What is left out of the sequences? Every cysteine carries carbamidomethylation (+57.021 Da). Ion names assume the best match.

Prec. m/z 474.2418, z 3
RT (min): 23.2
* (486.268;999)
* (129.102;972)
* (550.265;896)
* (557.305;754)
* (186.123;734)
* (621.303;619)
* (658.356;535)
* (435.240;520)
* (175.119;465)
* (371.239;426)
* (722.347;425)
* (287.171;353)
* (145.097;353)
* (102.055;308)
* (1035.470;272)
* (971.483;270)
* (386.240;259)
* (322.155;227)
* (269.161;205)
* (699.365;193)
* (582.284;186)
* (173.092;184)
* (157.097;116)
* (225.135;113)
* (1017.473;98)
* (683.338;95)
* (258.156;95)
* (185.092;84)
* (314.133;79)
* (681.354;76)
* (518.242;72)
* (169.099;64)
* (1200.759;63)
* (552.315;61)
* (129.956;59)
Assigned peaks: 486.268 is y4-CH4SO, 129.102 is a2, 550.265 is y4, 557.305 is y5-CH4SO, 186.123 is internal GK, 621.303 is y5, 658.356 is y6-CH4SO, 435.240 is y3, 175.119 is y1, 371.239 is y3-CH4SO, 722.347 is y6, 287.171 is internal GKT, 145.097 is internal TA-CO, 102.055 is Imm-E, 1035.470 is y9, 971.483 is y9-CH4SO, 386.240 is b4, 322.155 is y2, 269.161 is internal GKT-H2O, 699.365 is b7, 173.092 is internal TA, 157.097 is b2, 1017.473 is y9-H2O, 258.156 is y2-CH4SO, 185.092 is internal PS, 314.133 is internal PSE, 681.354 is b7-H2O, 518.242 is y9++, 552.315 is b6-H2O
Best match: VGKTPSETADLM(+15.99)R (very strong, 99%)
Mass error: +0.6 ppm | Share of listed intensity explained: 95% | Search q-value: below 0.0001 | Residues whose order the peaks leave open: V1-G2, K3-T4, P5-E7

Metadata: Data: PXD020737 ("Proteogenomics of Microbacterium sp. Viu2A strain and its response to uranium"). Source species: Microbacterium sp. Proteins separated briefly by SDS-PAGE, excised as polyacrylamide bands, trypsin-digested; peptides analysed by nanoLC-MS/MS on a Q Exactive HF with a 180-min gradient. Sample details: strain: Viu2A. Peptides were produced with trypsin as the protease. Instrument of acquisition: Q Exactive HF.